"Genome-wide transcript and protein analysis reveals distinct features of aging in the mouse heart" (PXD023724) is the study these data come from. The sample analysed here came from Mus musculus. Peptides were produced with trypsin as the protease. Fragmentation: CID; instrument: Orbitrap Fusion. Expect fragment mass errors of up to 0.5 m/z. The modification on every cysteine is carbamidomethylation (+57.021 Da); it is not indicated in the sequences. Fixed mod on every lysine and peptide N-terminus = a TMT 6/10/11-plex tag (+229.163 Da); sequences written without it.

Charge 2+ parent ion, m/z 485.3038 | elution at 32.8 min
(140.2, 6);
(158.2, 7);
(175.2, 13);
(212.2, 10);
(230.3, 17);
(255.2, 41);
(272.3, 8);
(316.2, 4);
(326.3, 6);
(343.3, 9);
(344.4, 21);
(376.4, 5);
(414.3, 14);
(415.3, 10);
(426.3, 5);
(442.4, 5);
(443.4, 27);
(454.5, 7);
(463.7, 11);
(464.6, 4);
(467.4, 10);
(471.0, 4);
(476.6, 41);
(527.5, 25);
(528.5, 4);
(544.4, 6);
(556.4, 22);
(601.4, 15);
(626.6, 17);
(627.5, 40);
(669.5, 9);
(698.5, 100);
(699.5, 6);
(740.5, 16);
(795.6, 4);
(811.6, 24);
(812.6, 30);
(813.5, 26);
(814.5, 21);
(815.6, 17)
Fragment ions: 175.2 (y1); 272.3 (y2); 343.3 (y3); 414.3 (y4); 527.5 (y5); 626.6 (y6); 344.4 (b1); 443.4 (b2); 556.4 (b3); 627.5 (b4); 698.5 (b5); 795.6 (b6); 158.2 (y1-NH3); 326.3 (y3-NH3); 426.3 (b2-NH3); 316.2 (a1); 476.6 (precursor-H2O++); 699.5 (b5 M+1)
Plausible peptides:
1. NVLAAPR | near certain, 99%
Theoretical neutral mass: 968.5970 Da; Mass error: -4.1 ppm; Explained intensity: 55%; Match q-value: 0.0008; Organism: Mus musculus